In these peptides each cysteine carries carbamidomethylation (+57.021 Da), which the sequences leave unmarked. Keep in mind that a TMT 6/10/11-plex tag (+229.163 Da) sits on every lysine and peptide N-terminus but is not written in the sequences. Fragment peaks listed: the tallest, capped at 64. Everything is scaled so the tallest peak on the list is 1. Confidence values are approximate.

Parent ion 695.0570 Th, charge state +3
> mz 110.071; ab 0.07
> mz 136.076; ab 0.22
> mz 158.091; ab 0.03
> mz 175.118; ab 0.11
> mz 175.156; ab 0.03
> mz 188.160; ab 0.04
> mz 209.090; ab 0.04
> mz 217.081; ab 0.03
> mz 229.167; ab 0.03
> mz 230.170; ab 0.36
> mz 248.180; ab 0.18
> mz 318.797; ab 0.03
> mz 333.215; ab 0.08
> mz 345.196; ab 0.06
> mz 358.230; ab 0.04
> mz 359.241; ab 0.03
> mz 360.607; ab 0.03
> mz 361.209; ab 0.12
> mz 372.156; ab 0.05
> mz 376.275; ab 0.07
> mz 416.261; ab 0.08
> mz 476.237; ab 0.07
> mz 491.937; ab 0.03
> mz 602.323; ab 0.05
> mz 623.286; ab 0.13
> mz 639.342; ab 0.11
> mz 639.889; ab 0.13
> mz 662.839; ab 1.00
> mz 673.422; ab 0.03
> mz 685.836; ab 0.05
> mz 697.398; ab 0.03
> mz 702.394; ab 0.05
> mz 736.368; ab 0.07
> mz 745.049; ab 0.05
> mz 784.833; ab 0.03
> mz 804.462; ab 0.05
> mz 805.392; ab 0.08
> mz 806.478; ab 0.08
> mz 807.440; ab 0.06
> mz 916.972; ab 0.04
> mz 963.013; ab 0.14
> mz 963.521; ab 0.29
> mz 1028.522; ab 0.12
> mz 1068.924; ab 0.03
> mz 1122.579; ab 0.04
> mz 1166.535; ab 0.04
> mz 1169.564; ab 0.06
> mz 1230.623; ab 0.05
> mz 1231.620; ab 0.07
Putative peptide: MDTIDKDSELTK, probability 99%
Modifications: only the fixed ones
Calculated mass: 2082.1487 Da
Error: +0.2 ppm
Share of listed intensity explained: 25%
Bond coverage: 6 of 11
Residues whose order the peaks leave open: T3-I4, K6-D7, S8-T11
Fragment ions: tag ion = 230.170 | a1+ = 333.215 | b1+ = 361.209 | y1+ = 376.275 | b2+ = 476.237 | b7++ = 639.342 | y7++ = 639.889 | y8++ = 697.398 | y10++ = 804.462 | b5+ = 805.392 | y5+ = 806.478

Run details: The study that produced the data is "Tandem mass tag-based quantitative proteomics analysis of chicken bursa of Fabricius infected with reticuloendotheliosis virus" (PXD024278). The sample was prepared from Gallus gallus. Conditions of this sample: strain: specific-pathogen-free chicken; material: bursa of Fabricius; fraction: 8. Cleaved with trypsin. The measurements used Q Exactive Plus as the mass spectrometer and HCD for fragmentation.